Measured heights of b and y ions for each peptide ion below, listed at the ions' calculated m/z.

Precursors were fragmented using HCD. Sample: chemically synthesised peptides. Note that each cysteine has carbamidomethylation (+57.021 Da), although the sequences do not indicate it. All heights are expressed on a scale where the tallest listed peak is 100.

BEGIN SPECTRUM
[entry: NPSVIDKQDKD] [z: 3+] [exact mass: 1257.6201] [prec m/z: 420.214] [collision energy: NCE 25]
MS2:
134.045 : 6.7% = y1
212.103 : 7.6% = b2
253.116 : 5.5% = y4++
262.140 : 6.1% = y2
317.164 : 23.4% = y5++
374.677 : 96.6% = y6++
377.167 : 8.4% = y3
398.203 : 1.4% = b4
431.219 : 100.0% = y7++
480.753 : 14.4% = y8++
505.225 : 9.2% = y4
524.269 : 40.7% = y9++
572.796 : 59.5% = y10++
633.320 : 6.2% = y5
748.347 : 12.6% = y6
861.431 : 10.8% = y7
960.500 : 2.2% = y8
1047.532 : 2.1% = y9
END SPECTRUM

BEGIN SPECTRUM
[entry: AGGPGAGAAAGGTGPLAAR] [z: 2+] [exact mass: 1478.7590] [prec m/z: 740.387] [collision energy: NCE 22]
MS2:
175.119 : 15.6% = y1
246.156 : 14.6% = y2
317.193 : 8.5% = y3
340.162 : 15.7% = b5
411.199 : 87.9% = b6
468.220 : 18.1% = b7
539.257 : 44.6% = b8
584.352 : 25.3% = y6
610.294 : 43.7% = b9
647.847 : 92.0% = y16++
676.357 : 84.1% = y17++
681.331 : 46.8% = b10
704.868 : 11.9% = y18++
738.353 : 13.2% = b11
742.421 : 25.7% = y8
799.442 : 83.7% = y9
870.479 : 77.6% = y10
896.422 : 21.4% = b13
941.516 : 57.9% = y11
953.444 : 10.2% = b14
1012.553 : 29.9% = y12
1069.575 : 100.0% = y13
1140.612 : 14.4% = y14
1163.580 : 8.2% = b16
1234.617 : 9.0% = b17
END SPECTRUM

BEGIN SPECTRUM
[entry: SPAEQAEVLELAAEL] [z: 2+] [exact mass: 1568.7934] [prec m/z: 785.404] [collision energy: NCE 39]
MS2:
132.102 : 41.2% = y1
185.092 : 12.4% = b2
256.129 : 12.8% = b3
261.145 : 5.6% = y2
332.182 : 2.1% = y3
513.230 : 23.7% = b5
584.267 : 20.8% = b6
713.310 : 62.6% = b7
812.378 : 100.0% = b8
925.463 : 41.7% = b9
1054.505 : 50.8% = b10
END SPECTRUM

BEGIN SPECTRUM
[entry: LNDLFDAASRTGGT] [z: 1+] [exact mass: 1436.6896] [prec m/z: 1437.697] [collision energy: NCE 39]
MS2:
228.134 : 19.3% = b2
343.161 : 100.0% = b3
456.245 : 4.6% = b4
578.289 : 6.2% = y6
649.326 : 4.6% = y7
718.341 : 5.8% = b6
720.363 : 79.8% = y8
1095.543 : 32.0% = y11
END SPECTRUM

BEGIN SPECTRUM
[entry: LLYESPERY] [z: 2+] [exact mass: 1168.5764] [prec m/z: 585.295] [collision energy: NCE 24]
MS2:
182.081 : 0.8% = y1
227.175 : 52.2% = b2
326.158 : 0.4% = y5++
338.182 : 1.5% = y2
390.239 : 11.2% = b3
467.225 : 0.9% = y3
472.211 : 34.0% = y7++
494.759 : 3.7% = b8++
519.281 : 8.8% = b4
528.753 : 5.5% = y8++
564.278 : 26.1% = y4
606.313 : 4.6% = b5
651.310 : 47.6% = y5
780.352 : 36.5% = y6
832.409 : 0.2% = b7
943.416 : 100.0% = y7
988.510 : 0.7% = b8
1056.500 : 7.2% = y8
END SPECTRUM

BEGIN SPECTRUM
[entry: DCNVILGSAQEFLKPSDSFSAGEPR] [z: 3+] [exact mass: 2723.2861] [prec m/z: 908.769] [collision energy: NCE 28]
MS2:
175.119 : 0.8% = y1
272.172 : 20.5% = y2
276.065 : 55.6% = b2
390.108 : 71.5% = b3
401.214 : 0.6% = y3
458.236 : 3.2% = y4
489.176 : 100.0% = b4
529.273 : 2.2% = y5
575.262 : 6.9% = y11++
602.260 : 32.5% = b5
616.305 : 3.6% = y6
639.310 : 8.8% = y12++
695.852 : 1.6% = y13++
715.344 : 13.1% = b6
763.373 : 1.7% = y7
769.386 : 3.8% = y14++
772.366 : 2.5% = b7
833.907 : 3.3% = y15++
850.405 : 9.5% = y8
859.398 : 1.2% = b8
897.936 : 4.5% = y16++
930.435 : 0.4% = b9
933.455 : 6.9% = y17++
965.432 : 1.3% = y9
976.971 : 13.5% = y18++
1005.482 : 92.0% = y19++
1052.464 : 1.6% = y10
1062.024 : 81.9% = y20++
1118.566 : 86.3% = y21++
1149.517 : 49.2% = y11
1168.100 : 11.2% = y22++
1187.536 : 0.6% = b11
1225.122 : 11.9% = y23++
1277.612 : 9.2% = y12
1334.604 : 0.7% = b12
1390.696 : 3.2% = y13
1447.689 : 0.5% = b13
1537.765 : 2.1% = y14
1666.807 : 0.9% = y15
END SPECTRUM

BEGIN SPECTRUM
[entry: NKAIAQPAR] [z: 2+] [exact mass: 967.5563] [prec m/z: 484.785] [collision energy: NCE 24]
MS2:
175.119 : 2.4% = y1
243.145 : 24.7% = b2
314.182 : 22.4% = b3
343.209 : 8.2% = y3
427.266 : 20.5% = b4
427.764 : 10.5% = y8++
471.267 : 8.0% = y4
542.305 : 41.1% = y5
655.389 : 49.5% = y6
726.426 : 100.0% = y7
END SPECTRUM

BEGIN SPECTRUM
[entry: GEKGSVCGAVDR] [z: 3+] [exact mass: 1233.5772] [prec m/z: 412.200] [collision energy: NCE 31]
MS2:
175.119 : 30.3% = y1
187.071 : 3.5% = b2
195.111 : 1.8% = y3++
230.114 : 0.7% = b5++
230.629 : 1.5% = y4++
259.140 : 0.6% = y5++
279.648 : 1.3% = b6++
290.146 : 17.0% = y2
315.166 : 2.6% = b3
339.155 : 8.3% = y6++
372.188 : 4.5% = b4
388.174 : 0.8% = b8++
388.690 : 0.2% = y7++
389.214 : 38.5% = y3
459.220 : 13.7% = b5
460.251 : 21.5% = y4
517.273 : 100.0% = y5
524.764 : 4.9% = y10++
558.288 : 22.7% = b6
589.285 : 1.3% = y11++
677.304 : 20.5% = y6
718.319 : 0.6% = b7
775.340 : 2.6% = b8
846.377 : 0.9% = b9
863.404 : 0.3% = y8
920.425 : 1.3% = y9
END SPECTRUM

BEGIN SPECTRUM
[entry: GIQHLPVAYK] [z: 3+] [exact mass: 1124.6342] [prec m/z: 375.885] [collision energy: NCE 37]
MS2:
147.113 : 100.0% = y1
171.113 : 21.6% = b2
218.619 : 0.8% = b4++
289.171 : 5.3% = y5++
299.171 : 6.0% = b3
310.176 : 80.4% = y2
381.213 : 64.4% = y3
414.242 : 2.8% = y7++
436.230 : 15.8% = b4
480.282 : 18.0% = y4
490.272 : 4.8% = b9++
549.314 : 10.6% = b5
577.334 : 40.8% = y5
646.367 : 1.5% = b6
690.419 : 9.1% = y6
END SPECTRUM